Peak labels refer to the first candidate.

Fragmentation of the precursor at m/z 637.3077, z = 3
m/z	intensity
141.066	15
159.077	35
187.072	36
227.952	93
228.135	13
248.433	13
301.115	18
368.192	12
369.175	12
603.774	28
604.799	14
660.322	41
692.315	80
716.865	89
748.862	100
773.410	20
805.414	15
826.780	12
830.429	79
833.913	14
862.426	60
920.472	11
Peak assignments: 159.077 -> a2 | 187.072 -> b2 | 228.135 -> int. IN | 301.115 -> b4 | 369.175 -> y5-NH3(2+) | 660.322 -> y11-CH4SO(2+) | 692.315 -> y11(2+) | 716.865 -> y12-CH4SO(2+) | 748.862 -> y12(2+) | 773.410 -> y13-CH4SO(2+) | 805.414 -> y13(2+) | 830.429 -> y15-CH4SO(2+) | 833.913 -> y14(2+) | 862.426 -> y15(2+)
Top candidate: GEGGILINSEGERFM[Oxidation]ER, 90%
Mods: oxidation on M15 | Intensity explained: 76% | Bonds covered: 5 of 16 | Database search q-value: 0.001 | Protein's organism: Heterocephalus glaber | Measured neutral mass: 1908.901 Da

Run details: Species listed for the study: Mus musculus and Heterocephalus glaber. The sample: extract: in-gel tryptic digest. Proteins were cut into peptides with trypsin. The instrument was Orbitrap Exploris 480, and the fragmentation method was HCD.